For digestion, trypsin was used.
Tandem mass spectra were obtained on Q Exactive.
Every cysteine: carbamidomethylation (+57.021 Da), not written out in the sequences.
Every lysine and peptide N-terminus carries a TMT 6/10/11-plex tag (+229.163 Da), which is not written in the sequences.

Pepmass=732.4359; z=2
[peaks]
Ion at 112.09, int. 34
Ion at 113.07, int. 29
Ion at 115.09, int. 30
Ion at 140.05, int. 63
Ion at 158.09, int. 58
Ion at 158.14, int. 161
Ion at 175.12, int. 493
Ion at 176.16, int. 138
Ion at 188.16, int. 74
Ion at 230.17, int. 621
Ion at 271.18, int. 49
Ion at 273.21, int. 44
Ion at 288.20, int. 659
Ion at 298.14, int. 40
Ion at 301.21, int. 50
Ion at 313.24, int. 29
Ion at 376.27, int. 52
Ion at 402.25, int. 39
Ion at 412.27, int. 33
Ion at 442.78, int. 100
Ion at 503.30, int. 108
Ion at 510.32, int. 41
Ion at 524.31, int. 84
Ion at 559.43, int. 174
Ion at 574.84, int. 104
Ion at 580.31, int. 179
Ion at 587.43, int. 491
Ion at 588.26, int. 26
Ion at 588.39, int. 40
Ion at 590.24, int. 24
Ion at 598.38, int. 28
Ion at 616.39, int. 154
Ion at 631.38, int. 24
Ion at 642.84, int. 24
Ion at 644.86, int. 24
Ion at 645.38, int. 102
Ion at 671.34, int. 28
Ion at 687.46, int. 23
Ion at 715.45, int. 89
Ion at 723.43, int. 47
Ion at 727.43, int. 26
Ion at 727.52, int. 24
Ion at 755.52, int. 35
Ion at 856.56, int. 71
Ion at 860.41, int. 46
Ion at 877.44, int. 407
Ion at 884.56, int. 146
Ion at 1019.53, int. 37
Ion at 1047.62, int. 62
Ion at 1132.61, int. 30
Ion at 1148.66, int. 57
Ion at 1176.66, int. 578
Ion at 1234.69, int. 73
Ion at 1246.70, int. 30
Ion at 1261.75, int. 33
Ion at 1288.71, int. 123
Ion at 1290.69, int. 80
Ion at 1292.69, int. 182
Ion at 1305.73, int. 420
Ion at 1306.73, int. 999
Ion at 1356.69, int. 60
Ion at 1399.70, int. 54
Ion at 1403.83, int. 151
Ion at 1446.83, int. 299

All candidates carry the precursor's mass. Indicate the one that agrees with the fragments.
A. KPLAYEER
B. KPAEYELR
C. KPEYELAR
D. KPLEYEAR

B fits best.

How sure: 0.99
Identified fragments: Imm-R-17 at 112.09; y1-17 at 158.09; y1 at 175.12; intact tag at 230.17; y2-17 at 271.18; y2 at 288.20; internal PAE at 298.14; b4(2+) at 442.78; b5(2+) at 524.31; a1 at 559.43; y4 at 580.31; b1 at 587.43; internal PAEYE at 590.24; b7(2+) at 645.38; p-18(2+) at 723.43; a3 at 727.52; b3 at 755.52; a4 at 856.56; y7-17 at 860.41; y7 at 877.44; b4 at 884.56; b5 at 1047.62; a6 at 1148.66; b6 at 1176.66